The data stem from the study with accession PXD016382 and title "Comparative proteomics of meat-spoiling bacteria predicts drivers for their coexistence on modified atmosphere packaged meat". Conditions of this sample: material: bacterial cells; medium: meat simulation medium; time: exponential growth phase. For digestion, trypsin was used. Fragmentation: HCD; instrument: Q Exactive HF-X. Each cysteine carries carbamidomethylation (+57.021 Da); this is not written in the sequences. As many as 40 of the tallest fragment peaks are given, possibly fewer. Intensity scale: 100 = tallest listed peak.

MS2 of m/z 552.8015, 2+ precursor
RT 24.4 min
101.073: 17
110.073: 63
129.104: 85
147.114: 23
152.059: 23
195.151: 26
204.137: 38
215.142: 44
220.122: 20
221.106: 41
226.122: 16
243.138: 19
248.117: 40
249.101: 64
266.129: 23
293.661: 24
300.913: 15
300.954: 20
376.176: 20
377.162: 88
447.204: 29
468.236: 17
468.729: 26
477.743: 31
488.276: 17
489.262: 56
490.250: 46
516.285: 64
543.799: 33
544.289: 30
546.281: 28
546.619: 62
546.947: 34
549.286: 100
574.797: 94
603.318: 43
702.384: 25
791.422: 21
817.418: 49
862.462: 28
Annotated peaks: y4 (549.286); y6 +NK (791.422); y7 +A (862.462); y8++ +L (488.276); b2 +EL (243.138); a2 (215.142); parent-H2O++ (543.799); parent-NH3++ (544.289)
Best candidate: ELANKPNYR
Chance of being right: 98%
Close rivals: -
Mods: none
Elemental formula: C48H77N15O15
Monoisotopic mass: 1103.5724 Da
Mass error: +14.6 ppm
Intensity explained: 19%
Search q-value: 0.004
Observed mass: 1103.588 Da
Order taken from the database: N4-K5, P6-R9
Apparently also in the isolation window: QHQLPPHDVSPSQGK/3 at m/z 552.29, with y1 (147.114); y2 (204.137); b2 (266.129); y5 (516.285); y6 (603.318); y7 (702.384); y8 (817.418)